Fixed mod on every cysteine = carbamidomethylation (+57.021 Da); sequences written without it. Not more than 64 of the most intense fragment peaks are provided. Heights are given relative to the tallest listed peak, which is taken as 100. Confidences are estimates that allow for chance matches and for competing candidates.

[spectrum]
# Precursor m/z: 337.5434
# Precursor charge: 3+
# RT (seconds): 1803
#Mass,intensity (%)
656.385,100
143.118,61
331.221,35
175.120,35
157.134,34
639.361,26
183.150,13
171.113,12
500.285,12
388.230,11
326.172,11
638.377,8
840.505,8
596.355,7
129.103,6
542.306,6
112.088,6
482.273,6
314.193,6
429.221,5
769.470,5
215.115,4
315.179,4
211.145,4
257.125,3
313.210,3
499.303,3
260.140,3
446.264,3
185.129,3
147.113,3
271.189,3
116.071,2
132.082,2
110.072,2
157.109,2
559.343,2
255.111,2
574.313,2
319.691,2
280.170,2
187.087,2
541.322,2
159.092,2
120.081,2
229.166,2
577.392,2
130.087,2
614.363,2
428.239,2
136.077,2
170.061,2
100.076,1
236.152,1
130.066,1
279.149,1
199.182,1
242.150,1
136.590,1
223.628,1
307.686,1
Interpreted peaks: 175.12 (y1), 331.22 (y2), 223.63 (y3++), 280.17 (y4++), 656.39 (y5), 769.47 (y6), 840.51 (y7), 171.11 (b2), 242.15 (b3), 157.11 (y1-H2O), 313.21 (y2-H2O), 314.19 (y2-NH3), 428.24 (y3-H2O), 429.22 (y3-NH3), 215.12 (y3-NH3++), 541.32 (y4-H2O), 542.31 (y4-NH3), 638.38 (y5-H2O), 639.36 (y5-NH3), 319.69 (y5-H2O++), 143.12 (a2), 157.13 (int AI-CO), 183.15 (int IP-CO), 185.13 (int AI), 211.15 (int IP), 326.17 (int PID), 482.27 (int PIDR), 112.09 (Imm-R-NH3)
Top candidate: AVAIPIDRR
Confidence: 99%
Chemical formula: C44H79N15O12 | Calculated mass: 1009.6033 Da | Precursor mass error: +5.0 ppm | Intensity explained: 81% | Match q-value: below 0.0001 | Observed mass: 1009.608 Da

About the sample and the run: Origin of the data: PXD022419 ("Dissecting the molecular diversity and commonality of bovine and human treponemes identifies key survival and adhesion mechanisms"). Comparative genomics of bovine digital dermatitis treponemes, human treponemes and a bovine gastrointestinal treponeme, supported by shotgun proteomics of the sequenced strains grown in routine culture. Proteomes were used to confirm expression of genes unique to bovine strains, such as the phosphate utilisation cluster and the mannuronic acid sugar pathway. Sample details: material: cell pellet. Peptides were produced with trypsin as the protease. The experiment used Q Exactive as its mass spectrometer.